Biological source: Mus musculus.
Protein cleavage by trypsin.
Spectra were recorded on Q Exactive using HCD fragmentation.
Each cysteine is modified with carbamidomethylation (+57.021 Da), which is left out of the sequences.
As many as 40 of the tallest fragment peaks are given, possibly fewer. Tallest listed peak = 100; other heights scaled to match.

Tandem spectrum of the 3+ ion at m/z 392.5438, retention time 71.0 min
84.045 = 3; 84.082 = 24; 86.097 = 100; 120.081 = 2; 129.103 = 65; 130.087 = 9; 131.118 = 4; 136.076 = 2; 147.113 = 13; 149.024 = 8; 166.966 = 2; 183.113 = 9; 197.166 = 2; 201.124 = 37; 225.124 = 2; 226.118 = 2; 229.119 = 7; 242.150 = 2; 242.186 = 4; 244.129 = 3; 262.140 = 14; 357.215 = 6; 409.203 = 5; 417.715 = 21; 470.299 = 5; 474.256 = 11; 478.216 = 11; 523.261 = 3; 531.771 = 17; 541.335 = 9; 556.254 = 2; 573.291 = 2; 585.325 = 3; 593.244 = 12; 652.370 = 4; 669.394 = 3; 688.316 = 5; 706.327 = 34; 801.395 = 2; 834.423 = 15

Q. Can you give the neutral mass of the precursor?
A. Take the m/z, subtract 1.00728, multiply what remains by 3, and you get 1174.610 Da.

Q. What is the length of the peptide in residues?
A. 10 residues in total.

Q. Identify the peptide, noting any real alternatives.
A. LDIKLDSEDK - 99%

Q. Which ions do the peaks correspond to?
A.
84.045  immonium E-H2O
84.082  immonium K-NH3
86.097  immonium L/I
129.103  y1-H2O
130.087  y1-NH3
147.113  y1
201.124  a2
229.119  b2
242.186  internal-IK
244.129  y2-H2O
262.140  y2
357.215  internal-DIK
409.203  y7-NH3++
417.715  y7++
470.299  b4
474.256  y8++
478.216  y4
523.261  y9-NH3++
531.771  y9++
593.244  y5
688.316  y6-H2O
706.327  y6
834.423  y7

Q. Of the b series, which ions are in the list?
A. b2 and b4.

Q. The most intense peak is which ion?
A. Assignment for m/z 86.097: immonium L/I, i.e. the immonium ion of leucine or isoleucine.

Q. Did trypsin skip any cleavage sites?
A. missed=1; after K4.

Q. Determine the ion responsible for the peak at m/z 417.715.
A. The peak at m/z 417.715 is y7++: the last 7 residues (KLDSEDK), charge 2+.